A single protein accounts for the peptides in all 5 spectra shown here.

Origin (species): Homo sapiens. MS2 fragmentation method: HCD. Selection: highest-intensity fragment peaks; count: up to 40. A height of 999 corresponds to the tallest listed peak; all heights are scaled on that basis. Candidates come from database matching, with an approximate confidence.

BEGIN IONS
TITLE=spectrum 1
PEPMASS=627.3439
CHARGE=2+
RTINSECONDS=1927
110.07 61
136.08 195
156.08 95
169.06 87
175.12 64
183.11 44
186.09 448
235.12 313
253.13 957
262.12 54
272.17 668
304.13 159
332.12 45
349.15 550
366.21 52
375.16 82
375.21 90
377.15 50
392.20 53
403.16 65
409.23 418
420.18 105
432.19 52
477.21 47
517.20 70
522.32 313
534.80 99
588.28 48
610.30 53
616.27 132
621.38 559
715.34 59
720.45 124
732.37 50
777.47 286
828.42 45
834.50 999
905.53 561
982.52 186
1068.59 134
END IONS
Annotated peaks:
  110.07 H immonium
  136.08 Y immonium
  169.06 b2-NH3
  175.12 y1
  186.09 b2
  235.12 int. HP
  272.17 y2
  332.12 b3-NH3
  349.15 b3
  392.20 a4
  403.16 b4-NH3
  409.23 y3
  420.18 b4
  477.21 b5
  517.20 b6-NH3
  522.32 y4
  534.80 y10(2+)
  616.27 b7-NH3
  621.38 y5
  715.34 b8-NH3
  720.45 y6
  732.37 b8
  777.47 y7
  828.42 b9-NH3
  834.50 y8
  905.53 y9
  982.52 b10
  1068.59 y10
Possible sequences:
1. ANYAGGVVLHPR (confidence 0.99)

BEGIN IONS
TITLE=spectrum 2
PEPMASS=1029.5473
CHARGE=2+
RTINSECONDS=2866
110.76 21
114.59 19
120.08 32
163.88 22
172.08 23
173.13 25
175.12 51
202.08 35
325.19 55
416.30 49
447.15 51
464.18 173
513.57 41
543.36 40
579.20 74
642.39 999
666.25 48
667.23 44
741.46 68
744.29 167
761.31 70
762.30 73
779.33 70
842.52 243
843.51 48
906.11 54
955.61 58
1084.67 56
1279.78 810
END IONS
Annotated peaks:
  120.08 F immonium
  175.12 y1
  202.08 int. SN
  325.19 int. PVQ
  416.30 y3
  447.15 b4-NH3
  464.18 b4
  579.20 b5
  642.39 y5
  666.25 b6
  741.46 y6
  761.31 b7-H2O
  762.30 b7-NH3
  779.33 b7
  842.52 y7
  955.61 y8
  1279.78 y11
Possible sequences:
1. DSNFDSLPVQITVPEKIR (confidence 0.99)

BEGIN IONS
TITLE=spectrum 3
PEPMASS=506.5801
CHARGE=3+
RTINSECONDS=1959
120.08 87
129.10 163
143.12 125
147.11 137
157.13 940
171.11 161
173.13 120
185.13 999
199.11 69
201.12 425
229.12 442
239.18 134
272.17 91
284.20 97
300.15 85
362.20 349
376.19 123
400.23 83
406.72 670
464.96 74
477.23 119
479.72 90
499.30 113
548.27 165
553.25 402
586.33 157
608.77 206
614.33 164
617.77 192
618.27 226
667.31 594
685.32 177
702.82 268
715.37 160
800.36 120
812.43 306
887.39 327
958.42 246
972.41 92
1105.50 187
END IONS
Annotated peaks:
  120.08 F immonium
  129.10 y1-H2O
  143.12 int. AV-CO
  147.11 y1
  157.13 a2
  171.11 int. AV
  185.13 b2
  201.12 int. VE-CO
  229.12 int. VE
  284.20 b3
  300.15 int. AVE
  362.20 y3
  376.19 int. VEF
  477.23 y4
  479.72 y9(2+)
  548.27 y5
  553.25 y10(2+)
  608.77 y11-H2O(2+)
  617.77 y11(2+)
  618.27 y11(2+) isotope
  667.31 y12(2+)
  702.82 y13(2+)
  800.36 y7
  887.39 y8
  958.42 y9
  1105.50 y10
Possible sequences:
1. IAVEFASDHADSQK (confidence 0.99)

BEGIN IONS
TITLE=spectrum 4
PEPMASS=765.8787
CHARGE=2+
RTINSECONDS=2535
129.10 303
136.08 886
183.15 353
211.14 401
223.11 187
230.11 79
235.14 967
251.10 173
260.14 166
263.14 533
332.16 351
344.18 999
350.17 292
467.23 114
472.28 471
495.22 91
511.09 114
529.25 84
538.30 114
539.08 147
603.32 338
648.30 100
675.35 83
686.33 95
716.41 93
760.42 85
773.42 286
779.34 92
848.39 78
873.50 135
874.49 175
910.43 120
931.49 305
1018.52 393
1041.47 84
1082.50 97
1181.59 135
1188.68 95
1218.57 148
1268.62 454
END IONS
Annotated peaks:
  136.08 Y immonium
  183.15 int. PL-CO
  211.14 int. PL
  223.11 int. YS-CO
  235.14 a2
  251.10 int. YS
  260.14 int. MK
  263.14 b2
  332.16 b3-H2O
  344.18 y3
  350.17 b3
  472.28 y4
  495.22 b4-H2O
  603.32 y5
  716.41 y6
  773.42 y7
  910.43 b9-H2O
  931.49 y9
  1018.52 y10
  1041.47 b10-H2O
  1181.59 y11
  1268.62 y12
Possible sequences:
1. VYSYSGTGIMKPLD (confidence 0.99)

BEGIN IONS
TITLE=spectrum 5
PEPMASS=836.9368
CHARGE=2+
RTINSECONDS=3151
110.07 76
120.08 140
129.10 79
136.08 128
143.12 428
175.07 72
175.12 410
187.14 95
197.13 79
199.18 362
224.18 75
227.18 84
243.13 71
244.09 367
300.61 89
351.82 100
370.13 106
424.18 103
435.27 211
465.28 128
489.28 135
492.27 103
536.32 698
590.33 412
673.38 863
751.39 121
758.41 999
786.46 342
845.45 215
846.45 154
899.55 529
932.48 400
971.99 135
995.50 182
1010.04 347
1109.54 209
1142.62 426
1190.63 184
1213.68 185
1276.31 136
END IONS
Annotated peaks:
  110.07 H immonium
  120.08 F immonium
  175.12 y1
  435.27 y3
  465.28 int. LLHT
  536.32 y4
  673.38 y5
  786.46 y6
  899.55 y7
  1142.62 y9
  1213.68 y10
Possible sequences:
1. ATTGEANELLHTFLR (confidence 0.99)

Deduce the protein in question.
Disintegrin and metalloproteinase domain-containing protein 2 (ADAM2, Q99965).

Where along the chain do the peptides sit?
DSNFDSLPVQITVPEKIR (17-34), VYSYSGTGIMKPLD (72-85), ATTGEANELLHTFLR (238-252), ANYAGGVVLHPR (289-300), IAVEFASDHADSQK (573-586).

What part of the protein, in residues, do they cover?
73 of 735 residues; coverage 10%.